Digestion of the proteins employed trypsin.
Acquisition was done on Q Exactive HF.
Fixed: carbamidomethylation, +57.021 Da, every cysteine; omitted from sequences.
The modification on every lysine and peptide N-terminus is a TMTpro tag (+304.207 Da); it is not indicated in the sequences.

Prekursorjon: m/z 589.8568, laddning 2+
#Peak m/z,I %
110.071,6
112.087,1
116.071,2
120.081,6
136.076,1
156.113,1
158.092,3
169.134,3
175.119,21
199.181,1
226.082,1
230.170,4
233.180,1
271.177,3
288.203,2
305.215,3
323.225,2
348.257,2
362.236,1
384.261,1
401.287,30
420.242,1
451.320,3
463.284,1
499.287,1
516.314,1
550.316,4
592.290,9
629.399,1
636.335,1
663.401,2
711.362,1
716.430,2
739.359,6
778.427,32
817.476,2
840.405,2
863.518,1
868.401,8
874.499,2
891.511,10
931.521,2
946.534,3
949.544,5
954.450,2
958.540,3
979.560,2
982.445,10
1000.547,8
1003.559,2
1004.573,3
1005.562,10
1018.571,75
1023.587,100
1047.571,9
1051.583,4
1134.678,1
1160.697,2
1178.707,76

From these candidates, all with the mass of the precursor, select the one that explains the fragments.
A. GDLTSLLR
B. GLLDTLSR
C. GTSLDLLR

Which one? C, GTSLDLLR.

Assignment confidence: confident, 99%
Marked peaks:
175.119,y1
288.203,y2
401.287,y3
516.314,y4
629.399,y5
716.430,y6
817.476,y7
362.236,b1
463.284,b2
550.316,b3
663.401,b4
778.427,b5
891.511,b6
158.092,y1-NH3
271.177,y2-NH3
384.261,y3-NH3
499.287,y4-NH3
863.518,a6
1178.707,p
112.087,immonium R-NH3
305.215,tag ion